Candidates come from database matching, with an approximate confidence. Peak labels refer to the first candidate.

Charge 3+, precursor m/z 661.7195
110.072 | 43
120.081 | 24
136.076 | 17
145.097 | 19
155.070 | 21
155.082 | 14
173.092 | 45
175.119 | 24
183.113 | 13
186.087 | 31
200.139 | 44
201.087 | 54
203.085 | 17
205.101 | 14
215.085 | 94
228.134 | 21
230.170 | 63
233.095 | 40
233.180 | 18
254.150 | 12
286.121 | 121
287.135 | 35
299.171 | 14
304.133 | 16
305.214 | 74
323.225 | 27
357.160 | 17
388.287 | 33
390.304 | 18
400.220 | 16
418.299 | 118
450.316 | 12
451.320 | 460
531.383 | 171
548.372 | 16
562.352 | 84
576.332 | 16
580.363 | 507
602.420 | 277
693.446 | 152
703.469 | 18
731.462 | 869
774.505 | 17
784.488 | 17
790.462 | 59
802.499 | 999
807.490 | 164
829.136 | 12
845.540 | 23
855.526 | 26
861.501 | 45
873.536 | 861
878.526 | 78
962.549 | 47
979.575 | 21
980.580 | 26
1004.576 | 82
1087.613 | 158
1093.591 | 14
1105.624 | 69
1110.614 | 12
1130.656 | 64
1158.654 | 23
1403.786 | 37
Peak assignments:
ion	m/z
int TA-CO	145.097
int TA-H2O	155.082
int TA	173.092
int AN	186.087
int NL-CO	200.139
int AE	201.087
int AM	203.085
int MT-CO	205.101
int MT-H2O	215.085
int NL	228.134
int MT	233.095
int AMT-H2O	286.121
int TAN	287.135
int ANL	299.171
int AMT	304.133
whole tag	305.214
a1	390.304
int TANL	400.220
b1	418.299
y1	451.320
b2	531.383
y2-H2O	562.352
y2	580.363
b3	602.420
y3	693.446
a4	703.469
b4	731.462
a5	774.505
b5-H2O	784.488
y4-NH3	790.462
b5	802.499
y4	807.490
a6	845.540
b6-H2O	855.526
y5-NH3	861.501
b6	873.536
y5	878.526
y6-NH3	962.549
y6	979.575
b7	1004.576
b8-H2O	1087.613
y7-NH3	1093.591
b8	1105.624
y7	1110.614
b9-H2O	1158.654
b11	1403.786
Ranking:
* (+304.21)-LLAEAAMTANLEK(+304.21), 99%
Elemental formula: C75[13C]14H153N17[15N]4O26S
Calculated mass: 1982.1367 Da
Error: -0.0 ppm
Explained intensity: 93%
Protein match: long-chain-fatty-acid--CoA ligase (ACSL3, A0A9F2NR38)
Location: 549-561
Protein's organism: Python bivittatus
Observed mass: 1982.137 Da
Order not fixed by the main ion series: none

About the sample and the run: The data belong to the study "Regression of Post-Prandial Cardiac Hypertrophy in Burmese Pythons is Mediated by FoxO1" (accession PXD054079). Taxon: Python bivittatus. Recorded for this sample: material: heart ventricle tissue; mixed: pooled feeding timepoints (TMT multiplex). The proteins underwent trypsin digestion. Spectrometer: Q Exactive HF-X. Fragment m/z values are singly charged equivalents where a charge could be assigned, and as recorded otherwise.